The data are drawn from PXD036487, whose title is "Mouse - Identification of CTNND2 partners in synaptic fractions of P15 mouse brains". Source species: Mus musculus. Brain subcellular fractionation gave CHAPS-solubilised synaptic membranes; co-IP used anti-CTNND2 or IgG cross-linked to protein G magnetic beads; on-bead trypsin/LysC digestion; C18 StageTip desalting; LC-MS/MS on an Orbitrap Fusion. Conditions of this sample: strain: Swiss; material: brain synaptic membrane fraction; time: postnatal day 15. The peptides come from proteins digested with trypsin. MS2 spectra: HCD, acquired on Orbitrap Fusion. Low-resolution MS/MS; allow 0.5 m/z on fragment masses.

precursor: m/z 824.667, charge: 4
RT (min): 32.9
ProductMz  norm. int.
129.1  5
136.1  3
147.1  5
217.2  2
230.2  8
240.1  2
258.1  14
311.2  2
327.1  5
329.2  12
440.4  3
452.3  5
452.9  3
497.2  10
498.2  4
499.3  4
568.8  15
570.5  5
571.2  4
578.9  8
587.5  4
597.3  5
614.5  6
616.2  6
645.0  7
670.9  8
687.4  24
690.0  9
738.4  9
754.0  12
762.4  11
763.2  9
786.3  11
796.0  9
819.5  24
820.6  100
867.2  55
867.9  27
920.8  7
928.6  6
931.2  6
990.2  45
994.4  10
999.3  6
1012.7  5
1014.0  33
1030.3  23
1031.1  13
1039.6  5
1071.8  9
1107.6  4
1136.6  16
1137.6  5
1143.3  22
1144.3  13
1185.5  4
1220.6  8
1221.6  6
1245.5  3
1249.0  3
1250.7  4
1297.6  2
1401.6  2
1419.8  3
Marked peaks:
m/z 147.1: y1
m/z 1039.6: y11
m/z 1136.6: y12
m/z 568.8: y12^2+
m/z 1250.7: y13
m/z 690.0: y14^2+
m/z 867.2: y18^2+
m/z 931.2: y19^2+
m/z 1030.3: y21^2+
m/z 687.4: y21^3+
m/z 1143.3: y23^2+
m/z 762.4: y23^3+
m/z 1249.0: y25^2+
m/z 928.6: y28^3+
m/z 990.2: y30^3+
m/z 1014.0: y31^3+
m/z 258.1: b2
m/z 329.2: b3
m/z 614.5: b6
m/z 129.1: y1-18
m/z 240.1: b2-18
m/z 311.2: b3-18
m/z 597.3: b6-17
m/z 994.4: b10-17
m/z 1220.6: b12-17
m/z 1071.8: b21-18^2+
m/z 230.2: a2
m/z 820.6: parent-18^4+
m/z 1137.6: y12 isotope
m/z 1221.6: b12-17 isotope
Best candidate: QEAPSTKGPDPEPTQPGTVKNPPEAATAPASPK - 99%
Mods: none
Formula: C142H227N39O51
Theoretical neutral mass: 3294.6368 Da
Share of listed intensity explained: 66%
Bonds covered: 14 of 32
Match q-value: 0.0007
Source protein: Neural cell adhesion molecule 1 (Ncam1, P13595)
Location: 975-1007